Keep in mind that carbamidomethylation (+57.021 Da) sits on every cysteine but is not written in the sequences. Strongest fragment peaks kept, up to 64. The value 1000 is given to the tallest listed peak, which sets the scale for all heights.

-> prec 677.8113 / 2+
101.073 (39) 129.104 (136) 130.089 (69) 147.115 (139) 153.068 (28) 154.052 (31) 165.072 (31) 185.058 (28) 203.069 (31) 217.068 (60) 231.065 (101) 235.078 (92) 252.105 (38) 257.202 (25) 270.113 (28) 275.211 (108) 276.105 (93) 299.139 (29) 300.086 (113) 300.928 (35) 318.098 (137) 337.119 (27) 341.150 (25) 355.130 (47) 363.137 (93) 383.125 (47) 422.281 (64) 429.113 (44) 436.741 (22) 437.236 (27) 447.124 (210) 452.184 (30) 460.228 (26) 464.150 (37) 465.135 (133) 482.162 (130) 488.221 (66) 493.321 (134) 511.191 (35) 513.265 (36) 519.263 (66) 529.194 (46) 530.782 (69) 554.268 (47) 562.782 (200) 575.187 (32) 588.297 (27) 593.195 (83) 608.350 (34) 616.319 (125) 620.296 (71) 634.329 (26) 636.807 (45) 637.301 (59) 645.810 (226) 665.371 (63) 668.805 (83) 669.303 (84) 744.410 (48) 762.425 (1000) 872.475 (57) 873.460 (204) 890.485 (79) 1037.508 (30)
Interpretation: DDSM[Oxidation]QPGDAFKK
Confidence: confident, 99%
Lower-ranked matches: none
Formula: C56H87N15O22S; Theoretical neutral mass: 1353.5871 Da; Intensity explained: 85%; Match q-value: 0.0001; Observed mass: 1353.608 Da
Interpreted peaks: 762.425 [y7], 645.810 [p-CH4SO²⁺], 447.124 [b4-H2O], 873.460 [y8-NH3], 562.782 [y10²⁺], 147.115 [y1], 318.098 [b3], 129.104 [y1-H2O], 493.321 [y4], 465.135 [b4], 616.319 [int PGDAFK], 300.086 [b3-H2O], 275.211 [y2], 231.065 [b2], 363.137 [int SM[Oxidation]Q], 276.105 [int M[Oxidation]Q], 235.078 [int SM[Oxidation]], 669.303 [p-NH3²⁺], 668.805 [p-H2O²⁺], 593.195 [b5], 890.485 [y8], 620.296 [y11²⁺], 530.782 [y10-CH4SO²⁺], 130.089 [y1-NH3], 488.221 [int PGDAF], 519.263 [y9²⁺], 422.281 [y3], 665.371 [y6], 217.068 [int SM[Oxidation]-H2O], 872.475 [y8-H2O], 744.410 [y7-H2O], 554.268 [y10-NH3²⁺], 529.194 [b5-CH4SO], 101.073 [imm. Q], 608.350 [y5], 575.187 [b5-H2O], 203.069 [a2], 270.113 [int PGD], 588.297 [y11-CH4SO²⁺], 437.236 [y8-NH3²⁺], 341.150 [int PGDA], 257.202 [y2-H2O], 436.741 [y8-H2O²⁺]

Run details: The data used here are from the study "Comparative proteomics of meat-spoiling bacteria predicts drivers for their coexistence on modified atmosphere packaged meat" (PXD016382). Experimental condition: material: bacterial cells; medium: meat simulation medium; time: exponential growth phase. The proteins underwent trypsin digestion. Fragmentation: HCD; instrument: Q Exactive HF-X.